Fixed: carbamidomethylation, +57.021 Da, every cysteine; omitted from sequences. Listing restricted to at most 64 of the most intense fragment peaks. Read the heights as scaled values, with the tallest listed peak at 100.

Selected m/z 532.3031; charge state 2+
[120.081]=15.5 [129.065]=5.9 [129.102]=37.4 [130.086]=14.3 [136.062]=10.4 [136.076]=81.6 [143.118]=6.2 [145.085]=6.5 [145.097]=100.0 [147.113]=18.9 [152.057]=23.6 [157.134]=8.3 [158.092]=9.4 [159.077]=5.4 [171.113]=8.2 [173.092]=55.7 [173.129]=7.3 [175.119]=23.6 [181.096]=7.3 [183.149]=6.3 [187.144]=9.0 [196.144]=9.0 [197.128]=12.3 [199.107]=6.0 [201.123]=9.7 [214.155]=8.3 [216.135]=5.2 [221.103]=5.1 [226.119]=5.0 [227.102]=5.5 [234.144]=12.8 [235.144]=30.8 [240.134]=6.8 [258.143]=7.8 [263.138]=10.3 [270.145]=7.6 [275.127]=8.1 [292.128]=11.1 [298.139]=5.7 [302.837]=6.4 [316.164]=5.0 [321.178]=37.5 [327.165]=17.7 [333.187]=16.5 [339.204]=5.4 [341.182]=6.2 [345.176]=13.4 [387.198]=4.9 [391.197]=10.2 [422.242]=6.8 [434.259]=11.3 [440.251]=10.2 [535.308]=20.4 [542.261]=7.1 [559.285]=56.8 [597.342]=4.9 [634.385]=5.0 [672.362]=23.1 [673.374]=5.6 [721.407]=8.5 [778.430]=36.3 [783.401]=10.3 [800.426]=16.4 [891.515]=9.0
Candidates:
* TALGSVTISSK (99%)
Elemental formula: C45H82N12O17
Calculated mass: 1062.5921 Da
Precursor mass error: -0.4 ppm
Matched intensity: 41%
Bond coverage: 9 of 10
Protein: Large ribosomal subunit protein bL9 (rplI, B4F278)
Protein positions: 73-83
Organism: Proteus mirabilis
Peptide ends: one end was not made by the enzyme
Order not shown by the fragments: T1-A2
Peak annotations: 129.102 y1-H2O, 130.086 y1-NH3, 145.097 a2, 147.113 y1, 173.092 b2, 216.135 y2-H2O, 234.144 y2, 240.134 int(LGS-H2O), 258.143 int(LGS), 321.178 y3, 345.176 int(GSVT), 434.259 y4, 535.308 y5, 634.385 y6, 721.407 y7, 778.430 y8, 891.515 y9

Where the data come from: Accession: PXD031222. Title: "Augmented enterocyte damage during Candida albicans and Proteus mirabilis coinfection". Species in the dataset: Candida albicans and Proteus mirabilis HI4320. The sample: strain: HI4320; medium: KBM cell culture medium; treatment: none (unconditioned medium); time: 5 h. The digest was prepared with trypsin. Mass spectrometer: Q Exactive HF.